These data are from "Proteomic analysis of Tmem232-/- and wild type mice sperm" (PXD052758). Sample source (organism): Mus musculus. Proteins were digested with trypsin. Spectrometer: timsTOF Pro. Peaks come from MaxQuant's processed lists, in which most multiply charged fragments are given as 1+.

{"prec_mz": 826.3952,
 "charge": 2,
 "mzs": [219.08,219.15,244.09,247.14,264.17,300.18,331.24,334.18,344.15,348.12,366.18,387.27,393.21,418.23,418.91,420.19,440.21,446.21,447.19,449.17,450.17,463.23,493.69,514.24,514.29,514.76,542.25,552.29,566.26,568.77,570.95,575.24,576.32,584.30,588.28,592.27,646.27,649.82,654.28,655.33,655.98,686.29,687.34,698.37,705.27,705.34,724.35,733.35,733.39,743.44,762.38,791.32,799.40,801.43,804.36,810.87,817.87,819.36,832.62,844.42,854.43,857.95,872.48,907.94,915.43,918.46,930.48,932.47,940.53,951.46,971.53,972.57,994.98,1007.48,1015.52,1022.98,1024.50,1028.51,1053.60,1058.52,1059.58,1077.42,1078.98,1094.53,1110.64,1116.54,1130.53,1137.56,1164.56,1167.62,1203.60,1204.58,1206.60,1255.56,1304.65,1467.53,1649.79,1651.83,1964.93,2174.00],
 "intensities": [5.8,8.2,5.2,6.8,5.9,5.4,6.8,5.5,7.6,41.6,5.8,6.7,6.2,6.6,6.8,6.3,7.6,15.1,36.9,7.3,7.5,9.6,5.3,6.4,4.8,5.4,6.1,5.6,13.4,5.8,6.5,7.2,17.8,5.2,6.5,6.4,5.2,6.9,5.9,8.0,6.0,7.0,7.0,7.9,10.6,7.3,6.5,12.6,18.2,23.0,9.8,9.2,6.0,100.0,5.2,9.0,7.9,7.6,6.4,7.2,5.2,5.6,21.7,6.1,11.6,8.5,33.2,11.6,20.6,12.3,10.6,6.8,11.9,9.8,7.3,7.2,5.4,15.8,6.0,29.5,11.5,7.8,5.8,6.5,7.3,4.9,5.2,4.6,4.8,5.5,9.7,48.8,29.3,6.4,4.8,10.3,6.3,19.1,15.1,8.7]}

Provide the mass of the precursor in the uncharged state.
Computed: 1650.776 Da. Method: (m/z − 1.00728) × 2.

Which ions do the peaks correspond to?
{"b2": 219.08, "b3": 348.12, "b4": 447.19, "y4": 463.23, "y5": 576.32, "y6-NH3": 687.34, "y7": 801.43, "parent-NH3 2+": 817.87, "y8": 930.48, "y9": 1058.52, "y11": 1304.65}

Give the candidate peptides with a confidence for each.
SMEVFQEPQLQGMK
Estimated confidence: very strong, 99%

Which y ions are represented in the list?
y4, y5, y7, y8, y9 and y11.

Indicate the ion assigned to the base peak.
The signal at m/z 801.43 is annotated y7: the last 7 residues (PQLQGMK), charge 1+.